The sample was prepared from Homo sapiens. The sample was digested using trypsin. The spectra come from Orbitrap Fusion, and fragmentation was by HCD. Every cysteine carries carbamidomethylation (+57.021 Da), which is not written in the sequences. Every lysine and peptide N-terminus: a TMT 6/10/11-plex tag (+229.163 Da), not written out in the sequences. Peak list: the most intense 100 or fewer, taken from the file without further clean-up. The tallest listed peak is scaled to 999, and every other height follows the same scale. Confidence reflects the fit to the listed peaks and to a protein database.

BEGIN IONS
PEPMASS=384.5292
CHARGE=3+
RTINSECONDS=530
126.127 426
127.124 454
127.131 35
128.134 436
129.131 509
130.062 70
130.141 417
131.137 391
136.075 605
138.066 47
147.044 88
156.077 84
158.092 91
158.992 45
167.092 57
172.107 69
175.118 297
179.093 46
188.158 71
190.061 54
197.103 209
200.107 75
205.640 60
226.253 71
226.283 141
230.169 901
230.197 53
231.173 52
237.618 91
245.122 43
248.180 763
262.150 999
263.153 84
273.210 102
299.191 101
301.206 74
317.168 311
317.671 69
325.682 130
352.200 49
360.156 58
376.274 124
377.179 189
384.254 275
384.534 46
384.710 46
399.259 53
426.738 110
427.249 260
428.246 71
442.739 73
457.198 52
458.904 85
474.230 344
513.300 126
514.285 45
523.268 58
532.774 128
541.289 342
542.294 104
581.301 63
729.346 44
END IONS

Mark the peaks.
175.118: y1+ +R
262.150: y2+ +S
377.179: y3+ +D
474.230: y4+ +P
237.618: y4++
299.191: b1+ +S[Dehydrated]
427.249: b2+ +Q
541.289: b3+ +N
158.092: y1-NH3+
245.122: y2-NH3+
457.198: y4-NH3+
513.300: a3+
230.169: cleaved tag
126.127: tag reporter
127.124: tag reporter
127.131: tag reporter
128.134: tag reporter
129.131: tag reporter
130.141: tag reporter
131.137: tag reporter
231.173: cleaved tag isotope
263.153: y2+ isotope
542.294: b3+ isotope

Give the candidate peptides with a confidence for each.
{"S[Dehydrated]QNHPDSR": "90%"}

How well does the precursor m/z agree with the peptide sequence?
The calculated m/z equals 384.5300; accordingly, the error equals -2.1 ppm.